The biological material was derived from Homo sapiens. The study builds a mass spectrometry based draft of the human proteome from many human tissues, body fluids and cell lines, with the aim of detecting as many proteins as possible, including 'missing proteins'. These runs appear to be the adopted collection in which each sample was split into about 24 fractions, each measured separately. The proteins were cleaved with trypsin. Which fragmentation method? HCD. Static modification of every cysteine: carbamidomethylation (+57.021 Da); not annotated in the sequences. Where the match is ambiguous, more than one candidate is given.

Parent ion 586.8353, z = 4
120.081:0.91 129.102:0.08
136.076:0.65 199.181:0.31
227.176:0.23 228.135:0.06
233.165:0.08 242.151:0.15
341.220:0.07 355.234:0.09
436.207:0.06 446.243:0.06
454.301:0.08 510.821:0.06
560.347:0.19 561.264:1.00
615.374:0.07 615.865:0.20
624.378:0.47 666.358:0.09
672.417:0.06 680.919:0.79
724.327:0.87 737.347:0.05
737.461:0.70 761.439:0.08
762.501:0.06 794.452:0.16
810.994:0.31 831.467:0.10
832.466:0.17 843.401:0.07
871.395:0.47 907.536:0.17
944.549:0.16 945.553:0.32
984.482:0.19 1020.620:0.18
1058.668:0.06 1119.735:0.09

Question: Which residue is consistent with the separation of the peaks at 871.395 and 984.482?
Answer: They sit 113.087 apart, and that matches leucine or isoleucine (L/I) (residue mass 113.084).

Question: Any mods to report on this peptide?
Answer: None.

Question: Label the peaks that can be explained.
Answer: 561.264 (b5) | 120.081 (immonium F) | 724.327 (b6) | 680.919 (y11²⁺) | 737.461 (y12²⁺) | 136.076 (immonium Y) | 871.395 (b7) | 624.378 (y10²⁺) | 810.994 (y13²⁺) | 199.181 (internal LL-CO) | 227.176 (internal LL) | 615.865 (y10-NH3²⁺) | 984.482 (b8) | 560.347 (y9²⁺) | 1020.620 (y8) | 907.536 (y7) | 794.452 (y6) | 242.151 (internal LQ) | 831.467 (b14-NH3²⁺) | 666.358 (y5) | 355.234 (internal LLQ) | 129.102 (y1-H2O) | 454.301 (internal LLQV) | 843.401 (a7) | 615.374 (y10-H2O²⁺) | 341.220 (internal LQV) | 228.135 (internal QV)

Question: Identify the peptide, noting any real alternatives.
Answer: RTTSDYFLLQVLLKFRTDK
Match confidence: confident

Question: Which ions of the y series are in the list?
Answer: y5, y6, y7, y8, y9, y10, y11, y12 and y13.

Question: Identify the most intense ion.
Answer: The m/z 561.264 peak is b5, meaning the first 5 residues (RTTSD), charge 1+.

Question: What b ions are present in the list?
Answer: b5, b6, b7 and b8.